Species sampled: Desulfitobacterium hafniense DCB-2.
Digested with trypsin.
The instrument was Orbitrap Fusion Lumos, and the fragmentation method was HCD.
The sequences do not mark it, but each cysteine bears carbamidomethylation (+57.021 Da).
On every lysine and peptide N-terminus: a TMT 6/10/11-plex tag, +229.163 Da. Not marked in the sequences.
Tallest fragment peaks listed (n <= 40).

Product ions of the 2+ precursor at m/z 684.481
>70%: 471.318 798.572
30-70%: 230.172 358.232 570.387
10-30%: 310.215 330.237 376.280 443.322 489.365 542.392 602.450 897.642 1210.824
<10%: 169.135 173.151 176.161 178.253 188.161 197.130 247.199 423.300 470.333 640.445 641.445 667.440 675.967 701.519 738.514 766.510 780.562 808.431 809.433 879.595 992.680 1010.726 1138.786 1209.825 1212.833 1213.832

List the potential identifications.
QLVPVLLK
Conf.: 99%
Alternative assignments: -

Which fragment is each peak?
- internal VP-CO, 169.135
- internal VP, 197.130
- whole tag, 230.172
- internal LVP, 310.215
- a1+, 330.237
- b1+, 358.232
- y1+, 376.280
- internal PVLL, 423.300
- a2+, 443.322
- b2+, 471.318
- y2+, 489.365
- a3+, 542.392
- b3+, 570.387
- y3+, 602.450
- b4+, 667.440
- parent-NH3++, 675.967
- y4+, 701.519
- a5+, 738.514
- b5+, 766.510
- y5+, 798.572
- b6+, 879.595
- y6+, 897.642
- b7+, 992.680
- y7+, 1010.726

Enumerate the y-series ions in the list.
y1, y2, y3, y4, y5, y6 and y7.

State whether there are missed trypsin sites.
No, none.